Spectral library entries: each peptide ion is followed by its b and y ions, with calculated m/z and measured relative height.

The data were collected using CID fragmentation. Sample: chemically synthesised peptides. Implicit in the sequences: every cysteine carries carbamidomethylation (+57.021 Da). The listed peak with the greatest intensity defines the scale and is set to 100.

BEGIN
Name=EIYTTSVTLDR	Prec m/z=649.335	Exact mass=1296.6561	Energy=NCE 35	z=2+
# 质荷比	相对强度	归属
504.278	100	y4
690.378	70	y6
791.426	54	y7
1055.537	45	y9
892.473	38	y8
603.346	33	y5
528.272	29	y9^2+
403.230	23	y3
290.146	15	y2
243.134	10	b2
507.245	6	b4
406.197	5	b3
608.293	5	b5
794.393	5	b7
446.740	3	y8^2+
695.325	3	b6
895.441	3	b8
584.814	2	y10^2+
1008.525	1	b9
1123.552	1	b10
END

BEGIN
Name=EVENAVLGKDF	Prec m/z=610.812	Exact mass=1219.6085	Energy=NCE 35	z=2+
# 质荷比	相对强度	归属
579.314	100	y5
466.230	80	y4
678.382	41	y6
992.505	16	y9
496.756	15	y9^2+
863.462	15	y8
749.419	13	y7
409.208	12	y3
543.241	9	b5
755.393	8	b7
642.309	7	b6
1091.573	6	y10
546.290	5	y10^2+
229.118	4	b2
528.272	4	b10^2+
339.695	3	y6^2+
472.204	3	b4
812.415	3	b8
1055.537	3	b10
358.161	2	b3
432.235	2	y8^2+
END

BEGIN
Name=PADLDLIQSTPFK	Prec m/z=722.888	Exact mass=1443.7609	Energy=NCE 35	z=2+
# 质荷比	相对强度	归属
707.372	100	y6
820.456	95	y7
933.540	78	y8
512.235	74	b5
391.234	73	y3
1048.567	72	y9
579.314	68	y5
492.282	55	y4
284.124	54	b3
625.319	49	b6
674.361	47	y12^2+
1276.678	45	y11
397.208	32	b4
866.462	31	b8
953.494	28	b9
1161.651	24	y10
738.403	22	b7
1054.542	20	b10
1347.715	14	y12
294.181	12	y2
467.274	7	y8^2+
581.329	7	y10^2+
1298.663	5	b12
354.190	3	y6^2+
END

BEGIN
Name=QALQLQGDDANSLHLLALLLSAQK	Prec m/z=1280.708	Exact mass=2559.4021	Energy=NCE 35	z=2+
# 质荷比	相对强度	归属
1206.757	100	y11
1207.656	81	b23^2+
1591.953	76	y15
843.530	69	y8
956.614	64	y9
1060.589	61	y20^2+
1879.028	61	y18
1706.980	58	y16
1069.698	56	y10
659.409	51	y6
1181.160	46	y22^2+
772.493	44	y7
1406.873	41	y13
546.325	34	y5
1520.916	34	y14
854.437	29	b8
433.241	27	y4
951.508	27	b18^2+
1124.618	25	y21^2+
1319.841	25	y12
660.424	17	y12^2+
1004.047	17	y19^2+
1216.679	17	y23^2+
940.018	12	y18^2+
1108.108	12	b21^2+
1604.803	12	b15
1822.007	12	y17
1717.887	10	b16
1788.924	10	b17
1902.008	10	b18
796.480	8	y15^2+
969.464	8	b9
1491.719	8	b14
682.388	7	b6
1241.576	7	b12
554.330	5	b5
1040.501	5	b10
1064.592	5	b20^2+
1143.626	5	b22^2+
1154.544	5	b11
739.410	3	b7
894.966	3	b17^2+
911.507	3	y17^2+
1008.050	3	b19^2+
1354.660	3	b13
441.246	2	b4
END

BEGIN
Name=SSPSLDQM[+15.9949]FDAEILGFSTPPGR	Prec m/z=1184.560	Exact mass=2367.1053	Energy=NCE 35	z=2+
# 质荷比	相对强度	归属
1097.528	100	y20^2+
818.416	62	y8
931.500	37	y9
426.246	33	y4
614.326	24	y6
1044.584	19	y10
1550.704	19	b14
1942.874	17	b18
1244.663	15	y12
1754.794	14	b16
761.394	13	y7
1437.620	13	b13
1506.759	11	y14
1359.690	10	y13
527.294	9	y5
1124.456	9	b10
1173.626	8	y11
1896.880	8	y17
1324.536	7	b12
1781.853	6	y16
1653.794	5	y15
1841.826	5	b17
1009.430	4	b9
1607.726	4	b15
862.361	3	b8
827.401	2	y15^2+
891.430	2	y16^2+
1005.485	2	y18^2+
587.267	1	b6
1141.044	1	y21^2+
1195.494	1	b11
END